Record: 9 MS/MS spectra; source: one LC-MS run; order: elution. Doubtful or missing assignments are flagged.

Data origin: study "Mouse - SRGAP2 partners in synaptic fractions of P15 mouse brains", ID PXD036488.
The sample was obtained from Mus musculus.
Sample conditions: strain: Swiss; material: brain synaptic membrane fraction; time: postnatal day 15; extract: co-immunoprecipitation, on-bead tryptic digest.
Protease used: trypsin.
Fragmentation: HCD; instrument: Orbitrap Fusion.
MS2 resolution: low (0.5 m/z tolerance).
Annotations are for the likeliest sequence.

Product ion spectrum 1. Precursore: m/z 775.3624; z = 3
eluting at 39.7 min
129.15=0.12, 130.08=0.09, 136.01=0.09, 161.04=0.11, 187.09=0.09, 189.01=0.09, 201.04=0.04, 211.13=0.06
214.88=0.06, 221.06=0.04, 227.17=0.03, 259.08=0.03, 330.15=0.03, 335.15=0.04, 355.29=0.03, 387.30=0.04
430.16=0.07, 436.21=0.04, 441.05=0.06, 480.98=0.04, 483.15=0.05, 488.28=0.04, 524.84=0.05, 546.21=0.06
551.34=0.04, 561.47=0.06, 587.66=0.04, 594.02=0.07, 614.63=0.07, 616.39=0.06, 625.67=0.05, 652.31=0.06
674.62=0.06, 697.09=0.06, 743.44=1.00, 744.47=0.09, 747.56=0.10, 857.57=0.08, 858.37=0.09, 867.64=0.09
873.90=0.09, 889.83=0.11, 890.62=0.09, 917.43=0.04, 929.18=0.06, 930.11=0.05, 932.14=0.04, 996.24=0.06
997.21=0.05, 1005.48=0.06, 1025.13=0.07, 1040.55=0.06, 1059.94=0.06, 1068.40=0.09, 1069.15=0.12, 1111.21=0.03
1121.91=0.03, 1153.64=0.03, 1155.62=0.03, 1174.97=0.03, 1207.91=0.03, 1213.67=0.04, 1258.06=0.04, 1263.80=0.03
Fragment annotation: 335.15 = y3 +STK, 436.21 = y4 +T, 697.09 = y12 2+, 747.56 = y13 2+ +T, 889.83 = y15 2+ +WV, 1025.13 = y18 2+ +GNV, 1068.40 = y19 2+ +S, 189.01 = b2 +TS, 546.21 = b6, 129.15 = y1-H2O, 430.16 = b5-NH3, 161.04 = a2
Potential peptides:
1. TSSGNVWVTHEEM[Oxidation]ETLATSTK	99%
Mods: oxidation on M13
Theoretical neutral mass: 2323.0638 Da

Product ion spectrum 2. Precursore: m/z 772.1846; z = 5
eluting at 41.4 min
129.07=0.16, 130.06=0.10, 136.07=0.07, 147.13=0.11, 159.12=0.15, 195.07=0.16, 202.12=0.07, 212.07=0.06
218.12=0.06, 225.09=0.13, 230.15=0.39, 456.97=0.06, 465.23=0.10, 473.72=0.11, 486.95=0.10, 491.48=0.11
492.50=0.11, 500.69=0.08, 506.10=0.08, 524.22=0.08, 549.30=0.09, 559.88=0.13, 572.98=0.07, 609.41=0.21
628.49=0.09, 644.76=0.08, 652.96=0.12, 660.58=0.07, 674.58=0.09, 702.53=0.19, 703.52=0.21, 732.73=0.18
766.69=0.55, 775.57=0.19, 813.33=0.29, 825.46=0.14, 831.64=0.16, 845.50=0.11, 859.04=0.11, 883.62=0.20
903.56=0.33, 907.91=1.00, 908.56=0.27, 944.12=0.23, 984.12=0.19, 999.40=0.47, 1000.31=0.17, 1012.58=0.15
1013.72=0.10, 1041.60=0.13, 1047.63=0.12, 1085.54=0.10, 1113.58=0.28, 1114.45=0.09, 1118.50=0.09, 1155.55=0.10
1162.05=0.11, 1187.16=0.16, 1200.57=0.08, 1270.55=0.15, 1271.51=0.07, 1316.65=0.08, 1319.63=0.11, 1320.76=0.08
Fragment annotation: 147.13 = y1 +K, 218.12 = y2 +A, 702.53 = y6, 1118.50 = y10, 559.88 = y10 2+, 609.41 = y11 2+ +V, 652.96 = y12 2+ +S, 703.52 = y13 2+ +T, 825.46 = y15 2+ +DE, 984.12 = y18 2+ +SDD, 1041.60 = y19 2+ +D, 1113.58 = y21 2+ +GS, 1187.16 = y22 2+ +F, 230.15 = b2 +TQ, 1162.05 = b21 2+, 129.07 = y1-H2O, 1200.57 = y11-NH3, 1319.63 = y25-H2O 2+, 212.07 = b2-H2O, 907.91 = b25-H2O 3+, 202.12 = a2, 549.30 = a5
Potential peptides:
1. TQPLHRVLQKPSVFGSDSDDDETSVSESLQREAAK	90%
Mods: none
Theoretical neutral mass: 3855.8875 Da

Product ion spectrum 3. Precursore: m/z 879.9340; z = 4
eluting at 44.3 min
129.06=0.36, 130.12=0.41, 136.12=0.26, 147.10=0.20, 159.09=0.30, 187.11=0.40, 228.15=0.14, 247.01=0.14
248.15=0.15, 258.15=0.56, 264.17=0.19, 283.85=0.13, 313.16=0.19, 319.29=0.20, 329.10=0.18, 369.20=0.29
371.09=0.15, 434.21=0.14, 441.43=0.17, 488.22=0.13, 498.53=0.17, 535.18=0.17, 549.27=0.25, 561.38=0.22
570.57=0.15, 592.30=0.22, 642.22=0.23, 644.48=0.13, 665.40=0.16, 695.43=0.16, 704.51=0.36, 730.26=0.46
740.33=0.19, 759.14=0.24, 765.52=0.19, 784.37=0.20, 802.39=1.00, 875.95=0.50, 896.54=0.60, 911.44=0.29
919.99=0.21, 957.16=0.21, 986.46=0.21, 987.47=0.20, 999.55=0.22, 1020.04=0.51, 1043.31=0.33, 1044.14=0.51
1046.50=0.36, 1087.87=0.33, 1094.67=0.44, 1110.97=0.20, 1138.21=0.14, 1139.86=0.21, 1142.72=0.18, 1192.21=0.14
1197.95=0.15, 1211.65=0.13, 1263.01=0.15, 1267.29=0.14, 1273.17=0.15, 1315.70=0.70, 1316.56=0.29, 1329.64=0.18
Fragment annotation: 369.20 = y3 +PPR, 784.37 = y8, 441.43 = y9 2+ +P, 704.51 = y14 2+, 896.54 = y18 2+, 1094.67 = y22 2+, 730.26 = y22 3+, 1138.21 = y23 2+ +S, 1267.29 = y25 2+ +EE, 1315.70 = y26 2+ +P, 986.46 = y29 3+ +VVK, 1020.04 = y30 3+ +T, 187.11 = b2 +GE, 258.15 = b3 +A, 561.38 = b6 +MAT, 1329.64 = b13, 665.40 = b13 2+, 371.09 = b4-H2O, 159.09 = a2, 802.39 = y24 3+ or y16 2+, 1046.50 = y21 2+ or b21-H2O 2+
Potential peptides:
1. GEAMATVVKPEESPAEVTSPVGPEKDPGSAAEPPR	99%
Mods: none
Theoretical neutral mass: 3515.7090 Da

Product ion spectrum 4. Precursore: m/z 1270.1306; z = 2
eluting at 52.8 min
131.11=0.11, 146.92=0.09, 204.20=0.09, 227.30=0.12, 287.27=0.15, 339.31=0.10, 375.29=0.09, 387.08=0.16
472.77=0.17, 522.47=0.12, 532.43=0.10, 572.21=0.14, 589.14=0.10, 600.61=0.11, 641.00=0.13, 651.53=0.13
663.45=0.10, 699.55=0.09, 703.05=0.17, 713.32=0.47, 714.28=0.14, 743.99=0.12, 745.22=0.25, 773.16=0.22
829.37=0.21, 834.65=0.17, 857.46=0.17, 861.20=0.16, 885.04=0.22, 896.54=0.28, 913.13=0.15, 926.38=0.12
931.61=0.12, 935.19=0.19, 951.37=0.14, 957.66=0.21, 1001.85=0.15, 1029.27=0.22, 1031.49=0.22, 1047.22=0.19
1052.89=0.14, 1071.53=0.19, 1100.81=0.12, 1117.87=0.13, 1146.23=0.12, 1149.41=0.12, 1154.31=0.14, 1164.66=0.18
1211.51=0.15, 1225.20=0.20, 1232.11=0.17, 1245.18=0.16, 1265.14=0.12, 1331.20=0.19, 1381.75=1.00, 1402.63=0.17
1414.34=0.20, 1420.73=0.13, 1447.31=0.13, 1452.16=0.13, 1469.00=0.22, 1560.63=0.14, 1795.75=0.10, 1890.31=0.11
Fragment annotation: 375.29 = y3 +VEK, 713.32 = y6 +PLQ, 857.46 = y8 +GS, 1031.49 = y10 +SS, 1381.75 = y14, 227.30 = b2 +II, 1071.53 = b11, 714.28 = y6 M+1
Potential peptides:
1. IIADDSEAANASPGPVSSGSPLQVEK	90%
Mods: none
Theoretical neutral mass: 2538.2449 Da

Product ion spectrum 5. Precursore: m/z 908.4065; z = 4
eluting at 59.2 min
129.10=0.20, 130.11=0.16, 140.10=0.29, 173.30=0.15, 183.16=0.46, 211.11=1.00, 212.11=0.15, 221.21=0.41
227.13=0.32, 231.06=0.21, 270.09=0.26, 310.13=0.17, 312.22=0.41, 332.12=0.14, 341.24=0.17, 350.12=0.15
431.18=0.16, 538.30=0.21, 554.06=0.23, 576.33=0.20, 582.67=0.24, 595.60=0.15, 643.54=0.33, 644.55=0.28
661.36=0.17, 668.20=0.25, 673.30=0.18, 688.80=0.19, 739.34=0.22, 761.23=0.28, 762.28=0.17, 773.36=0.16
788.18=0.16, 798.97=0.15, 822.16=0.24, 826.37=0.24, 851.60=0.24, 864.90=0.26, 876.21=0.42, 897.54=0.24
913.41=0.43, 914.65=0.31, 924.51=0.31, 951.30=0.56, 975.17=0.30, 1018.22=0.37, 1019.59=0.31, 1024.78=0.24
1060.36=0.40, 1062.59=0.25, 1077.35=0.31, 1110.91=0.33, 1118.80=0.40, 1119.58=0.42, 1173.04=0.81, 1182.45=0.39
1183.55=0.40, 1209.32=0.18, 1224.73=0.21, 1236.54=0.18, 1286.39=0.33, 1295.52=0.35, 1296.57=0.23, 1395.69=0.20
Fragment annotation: 739.34 = y6, 826.37 = y7 +S, 913.41 = y8 +S, 1060.36 = y9 +F, 1286.39 = y11 +PE, 1182.45 = b12, 1295.52 = b13 +I, 1173.04 = b23 2+, 129.10 = y1-H2O, 1118.80 = y20 2+ or b32 3+, 1296.57 = b13 M+1
Potential peptides:
1. KSDGVFSDTSSAIVPSTHMPDANPEFSSGEM[Oxidation]QMK	60%
2. KSDGVFSDTSSAIVPSTHMPDANPEFSSGEMQM[Oxidation]K	30%
Positional isomers that this scan does not fully resolve.

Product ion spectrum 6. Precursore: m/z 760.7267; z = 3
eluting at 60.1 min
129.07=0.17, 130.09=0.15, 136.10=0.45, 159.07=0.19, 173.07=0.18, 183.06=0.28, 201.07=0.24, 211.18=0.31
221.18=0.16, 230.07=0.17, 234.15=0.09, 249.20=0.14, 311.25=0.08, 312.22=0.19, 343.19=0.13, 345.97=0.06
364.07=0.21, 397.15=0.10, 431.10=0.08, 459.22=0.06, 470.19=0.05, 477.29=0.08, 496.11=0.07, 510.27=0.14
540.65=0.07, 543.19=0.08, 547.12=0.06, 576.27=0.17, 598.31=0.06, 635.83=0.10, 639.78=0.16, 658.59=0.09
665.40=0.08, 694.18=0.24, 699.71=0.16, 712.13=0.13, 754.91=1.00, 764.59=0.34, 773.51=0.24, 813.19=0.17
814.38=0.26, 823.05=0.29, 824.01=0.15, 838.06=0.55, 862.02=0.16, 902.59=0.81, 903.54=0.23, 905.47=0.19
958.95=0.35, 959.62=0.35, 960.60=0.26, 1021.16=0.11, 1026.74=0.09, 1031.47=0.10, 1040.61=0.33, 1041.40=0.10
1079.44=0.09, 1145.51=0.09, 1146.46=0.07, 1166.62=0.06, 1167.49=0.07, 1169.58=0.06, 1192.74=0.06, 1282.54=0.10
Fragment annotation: 543.19 = y5, 635.83 = y11 2+, 764.59 = y13 2+ +EK, 510.27 = y13 3+, 838.06 = y14 2+ +F, 902.59 = y15 2+ +E, 958.95 = y16 2+ +L, 639.78 = y16 3+, 1040.61 = y17 2+ +Y, 694.18 = y17 3+, 201.07 = b2 +EA, 364.07 = b3 +Y, 477.29 = b4 +L, 1166.62 = y10-NH3, 183.06 = b2-H2O, 459.22 = b4-H2O, 1079.44 = b9-H2O, 173.07 = a2, 699.71 = y12 2+ or b11-H2O 2+, 754.91 = precursor-H2O 3+, 136.10 = immonium Y
Potential peptides:
1. EAYLEFEKSRYGTYAALLR	90%
Mods: none
Theoretical neutral mass: 2279.1586 Da

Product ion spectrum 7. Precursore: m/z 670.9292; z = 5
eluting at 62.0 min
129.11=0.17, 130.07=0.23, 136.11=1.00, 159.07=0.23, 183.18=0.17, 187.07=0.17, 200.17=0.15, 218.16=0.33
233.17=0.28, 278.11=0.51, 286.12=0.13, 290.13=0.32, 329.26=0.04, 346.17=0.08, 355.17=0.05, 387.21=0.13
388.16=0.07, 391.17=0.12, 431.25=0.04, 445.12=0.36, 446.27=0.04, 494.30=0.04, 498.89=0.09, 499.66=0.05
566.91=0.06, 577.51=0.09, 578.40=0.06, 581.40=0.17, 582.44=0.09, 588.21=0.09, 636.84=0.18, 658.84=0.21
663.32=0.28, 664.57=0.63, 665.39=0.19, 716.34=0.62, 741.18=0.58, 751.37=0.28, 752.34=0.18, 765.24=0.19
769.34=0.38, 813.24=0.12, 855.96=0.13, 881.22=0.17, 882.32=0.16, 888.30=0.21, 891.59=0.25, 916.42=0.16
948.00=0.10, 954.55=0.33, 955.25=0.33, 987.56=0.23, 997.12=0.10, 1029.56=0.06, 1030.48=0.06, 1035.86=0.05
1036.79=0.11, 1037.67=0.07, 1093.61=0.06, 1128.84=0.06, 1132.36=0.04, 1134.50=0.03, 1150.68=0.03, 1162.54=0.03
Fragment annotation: 218.16 = y2 +AK, 494.30 = y4 +FE, 581.40 = y5 +S, 751.37 = y7 +GI, 888.30 = y8 +H, 445.12 = y8 2+, 577.51 = y15 3+, 813.24 = y21 3+, 916.42 = y24 3+ +DGH, 954.55 = y25 3+ +D, 987.56 = y26 3+ +V, 278.11 = b2 +YN, 391.17 = b3 +L, 1029.56 = b9, 129.11 = y1-H2O, 130.07 = y1-NH3, 200.17 = y2-H2O, 329.26 = y3-H2O, 588.21 = b5-NH3, 136.11 = immonium Y, 752.34 = y7 M+1
Potential peptides:
1. YNLVDDGHDLRIPLHNEDAFQHGISFEAK	90%
Mods: none
Theoretical neutral mass: 3349.6116 Da

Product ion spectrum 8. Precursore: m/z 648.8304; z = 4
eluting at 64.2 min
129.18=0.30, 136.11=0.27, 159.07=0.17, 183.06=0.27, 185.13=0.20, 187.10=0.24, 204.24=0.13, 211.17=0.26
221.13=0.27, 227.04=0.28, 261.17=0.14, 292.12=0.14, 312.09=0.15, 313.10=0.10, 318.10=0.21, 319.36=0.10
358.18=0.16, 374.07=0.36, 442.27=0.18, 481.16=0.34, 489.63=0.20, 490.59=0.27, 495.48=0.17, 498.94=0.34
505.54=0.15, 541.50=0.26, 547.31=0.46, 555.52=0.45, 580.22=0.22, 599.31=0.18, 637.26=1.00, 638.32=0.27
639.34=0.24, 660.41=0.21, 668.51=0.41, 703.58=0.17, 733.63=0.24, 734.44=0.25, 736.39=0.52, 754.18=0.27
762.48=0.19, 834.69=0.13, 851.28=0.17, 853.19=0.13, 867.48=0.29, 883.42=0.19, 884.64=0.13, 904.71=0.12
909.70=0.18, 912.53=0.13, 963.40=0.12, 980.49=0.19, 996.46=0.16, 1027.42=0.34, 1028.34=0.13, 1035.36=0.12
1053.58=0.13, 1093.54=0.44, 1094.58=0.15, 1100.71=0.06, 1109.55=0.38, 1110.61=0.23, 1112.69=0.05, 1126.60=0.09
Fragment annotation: 318.10 = y3 +NGK, 481.16 = y4 +Y, 580.22 = y5 +V, 637.26 = y6 +G, 736.39 = y7 +V, 883.42 = y8 +M[Oxidation], 442.27 = y8 2+, 1027.42 = y10 +GS, 1126.60 = y11 +V, 312.09 = b5 2+, 754.18 = b6 +M, 867.48 = b7 +I, 980.49 = b8 +I, 1093.54 = b9 +L, 547.31 = b9 2+, 660.41 = b11 2+ +PE, 221.13 = b2-H2O, 963.40 = b8-NH3, 136.11 = immonium Y, 638.32 = y6 M+1, 1028.34 = y10 M+1, 1094.58 = b9 M+1
Potential peptides:
1. THLRDMIILPEM[Oxidation]VGSM[Oxidation]VGVYNGK	95%
Mods: oxidation on M12 and oxidation on M16
Theoretical neutral mass: 2591.2910 Da

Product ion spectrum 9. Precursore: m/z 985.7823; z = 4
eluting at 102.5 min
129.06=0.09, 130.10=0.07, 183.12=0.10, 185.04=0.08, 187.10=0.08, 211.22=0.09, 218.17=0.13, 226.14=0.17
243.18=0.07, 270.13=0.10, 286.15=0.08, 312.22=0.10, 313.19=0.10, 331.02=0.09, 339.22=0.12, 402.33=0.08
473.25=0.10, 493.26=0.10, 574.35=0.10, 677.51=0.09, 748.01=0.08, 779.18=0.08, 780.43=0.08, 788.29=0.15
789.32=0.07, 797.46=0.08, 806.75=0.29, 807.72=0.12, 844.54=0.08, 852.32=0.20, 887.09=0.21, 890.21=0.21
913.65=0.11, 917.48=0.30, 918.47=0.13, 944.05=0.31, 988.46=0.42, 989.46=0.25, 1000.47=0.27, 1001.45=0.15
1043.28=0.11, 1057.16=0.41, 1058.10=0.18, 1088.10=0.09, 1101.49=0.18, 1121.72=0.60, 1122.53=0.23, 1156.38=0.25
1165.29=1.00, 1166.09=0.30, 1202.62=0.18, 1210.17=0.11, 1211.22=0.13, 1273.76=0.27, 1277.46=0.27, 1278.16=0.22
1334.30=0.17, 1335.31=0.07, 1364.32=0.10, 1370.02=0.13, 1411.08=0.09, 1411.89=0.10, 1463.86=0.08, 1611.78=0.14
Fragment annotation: 218.17 = y2 +AK, 331.02 = y3 +L, 402.33 = y4 +A, 473.25 = y5 +A, 574.35 = y6 +T, 788.29 = y8 +DV, 917.48 = y9 +E, 988.46 = y10 +A, 1101.49 = y11 +L, 1202.62 = y12 +T, 1273.76 = y13 +A, 1611.78 = y16 +PQL, 806.75 = y16 2+, 887.09 = b18 2+, 944.05 = b19 2+ +N, 1000.47 = b20 2+ +L, 1057.16 = b21 2+ +L, 1121.72 = b22 2+ +E, 748.01 = b22 3+, 1165.29 = b23 2+ +S, 1277.46 = b25 2+ +PQ, 852.32 = b25 3+, 1334.30 = b26 2+ +L, 1370.02 = b27 2+ +A, 913.65 = b27 3+, 129.06 = y1-H2O, 797.46 = y16-H2O 2+, 789.32 = y8 M+1, 918.47 = y9 M+1, 989.46 = y10 M+1
Potential peptides:
1. SSVASPRRLSNVSSSGSINLLESPQLATLAEDVTAALAK	90%
Mods: none
Theoretical neutral mass: 3939.0913 Da